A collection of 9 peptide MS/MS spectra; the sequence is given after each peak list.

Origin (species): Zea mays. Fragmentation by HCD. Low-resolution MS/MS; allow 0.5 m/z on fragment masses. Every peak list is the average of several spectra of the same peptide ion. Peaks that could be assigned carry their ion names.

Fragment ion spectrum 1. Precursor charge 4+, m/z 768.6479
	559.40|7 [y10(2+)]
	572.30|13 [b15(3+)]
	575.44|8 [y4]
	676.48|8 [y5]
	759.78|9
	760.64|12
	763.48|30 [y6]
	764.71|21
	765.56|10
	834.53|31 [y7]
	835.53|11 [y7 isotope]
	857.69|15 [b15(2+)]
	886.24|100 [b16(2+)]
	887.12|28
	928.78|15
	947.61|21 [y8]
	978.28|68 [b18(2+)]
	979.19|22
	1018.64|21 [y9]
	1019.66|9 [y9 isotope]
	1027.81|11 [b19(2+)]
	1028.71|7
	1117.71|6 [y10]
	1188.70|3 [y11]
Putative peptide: DQHLGLHGEHQYINAGLAVALASTWLEK (fairly confident, 90%)

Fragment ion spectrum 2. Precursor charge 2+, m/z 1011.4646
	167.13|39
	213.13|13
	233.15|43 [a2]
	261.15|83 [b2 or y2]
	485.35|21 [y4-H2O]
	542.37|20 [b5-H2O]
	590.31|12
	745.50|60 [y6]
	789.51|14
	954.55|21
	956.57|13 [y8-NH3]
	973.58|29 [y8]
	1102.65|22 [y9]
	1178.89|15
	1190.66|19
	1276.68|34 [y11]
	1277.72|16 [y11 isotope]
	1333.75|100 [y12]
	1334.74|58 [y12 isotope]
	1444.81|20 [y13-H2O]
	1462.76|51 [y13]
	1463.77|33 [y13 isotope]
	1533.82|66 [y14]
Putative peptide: EMEVAEGSSEDILEELNK (fairly confident, 90%)

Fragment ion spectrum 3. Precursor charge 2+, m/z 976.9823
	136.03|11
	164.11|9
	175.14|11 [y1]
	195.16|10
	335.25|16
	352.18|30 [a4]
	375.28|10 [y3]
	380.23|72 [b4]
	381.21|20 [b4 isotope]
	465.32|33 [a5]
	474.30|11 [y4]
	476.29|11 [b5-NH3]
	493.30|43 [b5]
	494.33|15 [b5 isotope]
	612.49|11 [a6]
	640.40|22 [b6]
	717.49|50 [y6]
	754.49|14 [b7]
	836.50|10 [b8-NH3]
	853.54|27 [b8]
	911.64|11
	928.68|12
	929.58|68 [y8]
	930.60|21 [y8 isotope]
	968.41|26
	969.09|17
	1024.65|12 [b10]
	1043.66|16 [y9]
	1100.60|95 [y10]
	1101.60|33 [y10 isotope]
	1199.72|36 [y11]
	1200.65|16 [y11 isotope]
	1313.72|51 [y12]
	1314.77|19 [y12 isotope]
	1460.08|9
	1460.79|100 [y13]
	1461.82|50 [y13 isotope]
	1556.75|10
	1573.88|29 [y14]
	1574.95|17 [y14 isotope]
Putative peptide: ANGHIFNVGNPN[Deamidated]NEVTVR (fairly confident, 95%); else ANGHIFNVGNPNN[Deamidated]EVTVR (doubtful, 5%)

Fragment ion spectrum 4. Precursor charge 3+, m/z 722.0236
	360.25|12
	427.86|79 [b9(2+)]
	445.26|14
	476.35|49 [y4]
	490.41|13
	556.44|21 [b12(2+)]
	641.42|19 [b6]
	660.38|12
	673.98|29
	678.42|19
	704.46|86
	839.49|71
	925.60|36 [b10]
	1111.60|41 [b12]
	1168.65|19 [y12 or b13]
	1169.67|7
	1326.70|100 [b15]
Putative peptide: ATRPSQAAAAADGSAPPPAPGM[Oxidation]R (fairly confident, 90%)

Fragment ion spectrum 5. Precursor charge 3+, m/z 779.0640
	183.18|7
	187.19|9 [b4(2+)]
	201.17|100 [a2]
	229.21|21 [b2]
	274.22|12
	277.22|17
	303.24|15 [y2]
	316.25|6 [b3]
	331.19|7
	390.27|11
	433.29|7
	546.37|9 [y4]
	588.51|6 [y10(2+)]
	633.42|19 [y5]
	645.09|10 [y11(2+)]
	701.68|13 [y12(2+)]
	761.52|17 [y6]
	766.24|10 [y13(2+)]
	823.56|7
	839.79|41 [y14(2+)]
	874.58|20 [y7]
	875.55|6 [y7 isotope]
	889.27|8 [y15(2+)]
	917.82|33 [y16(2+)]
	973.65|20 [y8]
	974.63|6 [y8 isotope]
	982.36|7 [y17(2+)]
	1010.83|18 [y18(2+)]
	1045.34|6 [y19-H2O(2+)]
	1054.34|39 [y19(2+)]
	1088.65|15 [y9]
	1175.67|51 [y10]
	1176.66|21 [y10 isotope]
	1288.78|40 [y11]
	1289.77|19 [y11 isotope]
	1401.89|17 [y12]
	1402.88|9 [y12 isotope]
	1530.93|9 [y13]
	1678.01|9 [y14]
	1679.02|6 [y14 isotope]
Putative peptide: DLSGEGVFEIISDVLQSQDRK (confident, 99%)

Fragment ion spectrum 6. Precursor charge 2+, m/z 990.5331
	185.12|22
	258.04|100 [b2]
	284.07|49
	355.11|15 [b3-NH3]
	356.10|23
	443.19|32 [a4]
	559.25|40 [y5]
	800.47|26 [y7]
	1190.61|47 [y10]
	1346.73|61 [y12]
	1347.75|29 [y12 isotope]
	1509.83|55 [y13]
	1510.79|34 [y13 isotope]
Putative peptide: AWNVYGVLNYLQALVEK (fairly confident, 90%)

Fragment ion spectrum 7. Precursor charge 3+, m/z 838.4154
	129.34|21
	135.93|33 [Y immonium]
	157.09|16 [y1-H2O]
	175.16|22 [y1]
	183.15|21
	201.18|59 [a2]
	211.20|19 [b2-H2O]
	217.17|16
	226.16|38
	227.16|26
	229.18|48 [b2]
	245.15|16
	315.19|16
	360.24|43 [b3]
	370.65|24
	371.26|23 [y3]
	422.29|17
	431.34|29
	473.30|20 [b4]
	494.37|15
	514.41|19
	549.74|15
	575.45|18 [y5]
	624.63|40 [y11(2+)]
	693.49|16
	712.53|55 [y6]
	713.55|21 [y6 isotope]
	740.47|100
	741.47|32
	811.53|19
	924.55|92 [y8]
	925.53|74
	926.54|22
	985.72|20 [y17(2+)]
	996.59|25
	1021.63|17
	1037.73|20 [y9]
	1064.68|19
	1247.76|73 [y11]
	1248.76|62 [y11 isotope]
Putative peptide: DIMLAYMQNGEPLLPDHGFPVR (confident, 99%)

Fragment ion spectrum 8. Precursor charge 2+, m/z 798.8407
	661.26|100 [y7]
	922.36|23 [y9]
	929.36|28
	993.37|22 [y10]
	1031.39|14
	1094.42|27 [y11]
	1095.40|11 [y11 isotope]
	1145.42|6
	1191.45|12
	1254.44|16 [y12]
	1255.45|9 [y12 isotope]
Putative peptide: DNLC[Carbamidomethyl]TANM[Oxidation]PSTGGSR (fairly confident, 90%)

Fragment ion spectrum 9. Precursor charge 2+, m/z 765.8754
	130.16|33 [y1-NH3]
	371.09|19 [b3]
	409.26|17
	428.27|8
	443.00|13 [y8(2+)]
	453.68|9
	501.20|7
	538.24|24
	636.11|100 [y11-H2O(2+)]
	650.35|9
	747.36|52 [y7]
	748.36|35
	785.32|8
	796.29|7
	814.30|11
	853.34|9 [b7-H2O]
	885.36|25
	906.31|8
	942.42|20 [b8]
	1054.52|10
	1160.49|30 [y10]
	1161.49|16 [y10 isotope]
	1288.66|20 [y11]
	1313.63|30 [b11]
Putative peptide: ELQEFHSALEEAK (confident, 99%)